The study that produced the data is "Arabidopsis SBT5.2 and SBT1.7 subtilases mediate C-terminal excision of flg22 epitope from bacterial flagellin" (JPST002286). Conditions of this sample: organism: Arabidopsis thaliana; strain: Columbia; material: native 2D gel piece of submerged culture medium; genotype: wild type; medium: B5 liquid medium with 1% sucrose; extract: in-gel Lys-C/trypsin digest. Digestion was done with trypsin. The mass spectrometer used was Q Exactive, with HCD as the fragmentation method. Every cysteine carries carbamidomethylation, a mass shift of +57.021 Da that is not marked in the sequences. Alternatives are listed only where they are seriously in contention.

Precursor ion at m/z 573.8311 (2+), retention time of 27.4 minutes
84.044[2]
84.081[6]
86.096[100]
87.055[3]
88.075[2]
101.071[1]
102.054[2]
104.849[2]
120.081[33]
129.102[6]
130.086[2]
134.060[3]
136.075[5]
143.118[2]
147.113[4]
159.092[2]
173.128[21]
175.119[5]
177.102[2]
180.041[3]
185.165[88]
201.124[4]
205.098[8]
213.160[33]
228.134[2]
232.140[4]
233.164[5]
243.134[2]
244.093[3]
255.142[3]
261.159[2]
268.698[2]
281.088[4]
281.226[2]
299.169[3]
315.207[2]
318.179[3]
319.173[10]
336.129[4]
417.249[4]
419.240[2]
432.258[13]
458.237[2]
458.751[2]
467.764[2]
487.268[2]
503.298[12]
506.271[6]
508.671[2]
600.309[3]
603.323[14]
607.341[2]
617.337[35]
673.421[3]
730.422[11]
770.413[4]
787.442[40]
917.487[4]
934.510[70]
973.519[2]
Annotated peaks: imm. L/I 86.096 | imm. N 87.055 | imm. F 120.081 | int(LS-CO) 173.128 | y1 175.119 | int(FG-CO) 177.102 | a2 185.165 | int(LS) 201.124 | int(FG) 205.098 | b2 213.160 | int(LN) 228.134 | y2 232.140 | int(IF-CO) 233.164 | int(IF) 261.159 | int(LNA) 299.169 | int(IFG) 318.179 | y3 319.173 | b4 417.249 | y4 432.258 | y9-H2O++ 458.751 | y9++ 467.764 | y5 503.298 | y6-NH3 600.309 | y6 617.337 | y7 730.422 | y8-NH3 770.413 | y8 787.442 | y9-NH3 917.487 | y9 934.510
Top candidate: VIFGLNALSGR (good)
Mods: none; Chemical formula: C52H87N15O14; Calculated monoisotopic mass: 1145.6557 Da; Mass error: -7.0 ppm; Neutral mass: 1145.648 Da